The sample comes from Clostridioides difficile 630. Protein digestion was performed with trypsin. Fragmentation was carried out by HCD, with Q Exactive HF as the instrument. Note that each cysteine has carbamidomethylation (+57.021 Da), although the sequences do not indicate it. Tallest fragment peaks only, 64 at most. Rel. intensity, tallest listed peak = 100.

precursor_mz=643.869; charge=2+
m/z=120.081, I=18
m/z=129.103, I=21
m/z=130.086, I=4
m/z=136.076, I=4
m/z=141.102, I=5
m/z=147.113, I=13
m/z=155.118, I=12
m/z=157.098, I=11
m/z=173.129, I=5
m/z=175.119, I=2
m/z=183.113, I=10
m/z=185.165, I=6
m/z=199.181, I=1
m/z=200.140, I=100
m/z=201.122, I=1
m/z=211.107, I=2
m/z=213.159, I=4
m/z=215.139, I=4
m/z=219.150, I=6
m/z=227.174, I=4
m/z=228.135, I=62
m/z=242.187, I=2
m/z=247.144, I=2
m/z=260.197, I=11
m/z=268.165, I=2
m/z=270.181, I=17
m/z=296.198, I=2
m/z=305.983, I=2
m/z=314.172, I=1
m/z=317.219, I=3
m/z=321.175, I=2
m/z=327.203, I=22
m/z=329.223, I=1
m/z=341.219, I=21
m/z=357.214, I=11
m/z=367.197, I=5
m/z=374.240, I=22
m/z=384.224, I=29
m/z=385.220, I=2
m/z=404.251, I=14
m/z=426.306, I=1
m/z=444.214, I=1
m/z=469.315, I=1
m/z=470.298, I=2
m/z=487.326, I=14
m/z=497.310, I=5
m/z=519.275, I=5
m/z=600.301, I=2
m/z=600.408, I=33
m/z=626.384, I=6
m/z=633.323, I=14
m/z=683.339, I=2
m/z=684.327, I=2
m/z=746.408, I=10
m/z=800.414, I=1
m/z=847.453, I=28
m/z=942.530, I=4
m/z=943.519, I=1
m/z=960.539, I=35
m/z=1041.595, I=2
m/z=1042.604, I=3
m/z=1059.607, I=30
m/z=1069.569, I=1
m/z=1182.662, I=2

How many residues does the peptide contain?
Residues: 12.

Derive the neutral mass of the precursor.
1285.723 Da, from (m/z − 1.00728) × 2.

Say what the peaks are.
200.140 is a2; 228.135 is b2; 960.539 is y9; 1059.607 is y10; 847.453 is y8; 327.203 is b3; 129.103 is y1-H2O; 404.251 is y4; 633.323 is y6; 147.113 is y1; 260.197 is y2; 746.408 is y7; 185.165 is int IV-CO; 519.275 is y5; 942.530 is y9-H2O; 213.159 is int IV; 215.139 is int LT; 130.086 is y1-NH3; 317.219 is y3; 1042.604 is y10-H2O isotope; 1041.595 is y10-H2O; 242.187 is y2-H2O; 211.107 is b2-NH3; 943.519 is y9-NH3

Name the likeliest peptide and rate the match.
NIVLTLNDSGLK - 0.99

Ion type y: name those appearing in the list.
y1, y2, y3, y4, y5, y6, y7, y8, y9 and y10.

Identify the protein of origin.
cysteine synthase (cysM, Q186M0), residues 299 to 310.